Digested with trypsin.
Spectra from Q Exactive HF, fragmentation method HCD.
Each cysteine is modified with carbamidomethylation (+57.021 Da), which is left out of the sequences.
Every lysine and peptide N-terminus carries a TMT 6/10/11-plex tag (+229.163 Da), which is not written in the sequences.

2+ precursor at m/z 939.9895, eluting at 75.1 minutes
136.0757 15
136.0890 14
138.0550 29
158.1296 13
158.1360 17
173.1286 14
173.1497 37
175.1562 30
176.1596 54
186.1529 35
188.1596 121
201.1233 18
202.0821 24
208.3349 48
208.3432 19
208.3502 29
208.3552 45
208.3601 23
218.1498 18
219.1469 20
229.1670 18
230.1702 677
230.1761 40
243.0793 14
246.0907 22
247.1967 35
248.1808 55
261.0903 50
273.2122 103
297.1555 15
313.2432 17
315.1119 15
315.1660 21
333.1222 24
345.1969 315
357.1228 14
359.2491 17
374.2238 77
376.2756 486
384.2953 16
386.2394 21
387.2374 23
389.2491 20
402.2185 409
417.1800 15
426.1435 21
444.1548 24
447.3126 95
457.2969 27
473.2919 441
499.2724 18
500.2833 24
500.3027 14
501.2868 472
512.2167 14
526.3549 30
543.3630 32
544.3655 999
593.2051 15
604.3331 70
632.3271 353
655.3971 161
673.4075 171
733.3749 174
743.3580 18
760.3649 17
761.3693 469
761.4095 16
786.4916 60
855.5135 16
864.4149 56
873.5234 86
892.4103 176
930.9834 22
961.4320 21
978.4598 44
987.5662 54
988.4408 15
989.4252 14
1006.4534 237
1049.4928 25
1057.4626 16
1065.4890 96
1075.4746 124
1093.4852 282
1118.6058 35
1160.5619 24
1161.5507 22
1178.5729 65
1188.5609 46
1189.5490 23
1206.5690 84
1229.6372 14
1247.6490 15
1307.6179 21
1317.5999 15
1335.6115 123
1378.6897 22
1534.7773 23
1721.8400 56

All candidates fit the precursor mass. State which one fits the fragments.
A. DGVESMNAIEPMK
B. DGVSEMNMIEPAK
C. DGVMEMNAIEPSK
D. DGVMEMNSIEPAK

Selected: D, DGVMEMNSIEPAK. b and y ions matched to peaks: 6 for A, 13 for B, 14 for C and 21 for D.

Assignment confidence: confident, 99%
Peak labels: 173.1286 = SI-CO internal, 201.1233 = SI internal, 202.0821 = NS internal, 230.1702 = whole tag, 243.0793 = ME-H2O internal, 246.0907 = MN internal, 261.0903 = ME internal, 297.1555 = NSI-H2O internal, 315.1119 = MNS-H2O internal, 315.1660 = NSI internal, 333.1222 = MNS internal, 345.1969 = b1, 359.2491 = y1-NH3, 374.2238 = a2, 376.2756 = y1, 402.2185 = b2, 417.1800 = GVME internal, 447.3126 = y2, 473.2919 = a3, 501.2868 = b3, 526.3549 = y3-H2O, 544.3655 = y3, 604.3331 = a4, 632.3271 = b4, 655.3971 = y4-H2O, 673.4075 = y4, 733.3749 = a5, 743.3580 = b5-H2O, 761.3693 = b5, 786.4916 = y5, 855.5135 = y6-H2O, 864.4149 = a6, 873.5234 = y6, 892.4103 = b6, 930.9834 = p-H2O²⁺, 978.4598 = a7, 987.5662 = y7, 988.4408 = b7-H2O, 989.4252 = b7-NH3, 1006.4534 = b7, 1065.4890 = a8, 1075.4746 = b8-H2O, 1093.4852 = b8, 1118.6058 = y8, 1178.5729 = a9, 1188.5609 = b9-H2O, 1189.5490 = b9-NH3, 1206.5690 = b9, 1229.6372 = y9-H2O, 1247.6490 = y9, 1307.6179 = a10, 1317.5999 = b10-H2O, 1335.6115 = b10, 1378.6897 = y10, 1534.7773 = y12